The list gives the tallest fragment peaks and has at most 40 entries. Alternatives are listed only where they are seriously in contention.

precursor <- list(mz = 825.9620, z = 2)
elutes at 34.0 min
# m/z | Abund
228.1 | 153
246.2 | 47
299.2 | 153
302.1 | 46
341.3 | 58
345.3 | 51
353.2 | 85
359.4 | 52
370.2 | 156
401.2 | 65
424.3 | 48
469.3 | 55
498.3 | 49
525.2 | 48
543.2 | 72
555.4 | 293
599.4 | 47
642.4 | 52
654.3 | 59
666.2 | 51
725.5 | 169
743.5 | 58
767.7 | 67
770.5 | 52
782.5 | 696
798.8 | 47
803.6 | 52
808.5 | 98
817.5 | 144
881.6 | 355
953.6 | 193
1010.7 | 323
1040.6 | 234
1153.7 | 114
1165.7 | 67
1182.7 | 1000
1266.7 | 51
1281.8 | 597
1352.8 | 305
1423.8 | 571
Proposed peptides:
1. VQAAVD[Carbamidomethyl]EVGGLPVIAR (85%)
Mods: carbamidomethylation on D6; Molecular formula: C72H123N21O23; Monoisotopic mass: 1649.9101 Da; Error: -0.4 ppm; Bonds covered: 11 of 15; Precursor neutral mass: 1649.909 Da; Order not fixed by the main ion series: V1-Q2, G10-L11, P12-V13, A15-R16
Ions assigned:
228.1,b2
246.2,y2
299.2,b3
341.3,y3-H2O
353.2,b4-NH3
359.4,y3
370.2,b4
469.3,b5
555.4,y5
725.5,y7
770.5,b7
782.5,y8
881.6,y9
1010.7,y10
1182.7,y11
1281.8,y12
1352.8,y13
1423.8,y14

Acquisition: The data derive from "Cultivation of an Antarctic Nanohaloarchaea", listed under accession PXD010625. Sample details: run type: fraction series; organism: Candidatus Nanohaloarchaeum antarcticus with Halorubrum lacusprofundi (enrichment co-culture); material: cells (whole cell protein extract); extract: SDS-PAGE gel slice, in-gel trypsin digest; fraction: gel slice 175-315 kDa. Protein digestion was performed with trypsin. Measurements were performed with Orbitrap Fusion Lumos as the instrument. Expect fragment mass errors of up to 0.5 m/z.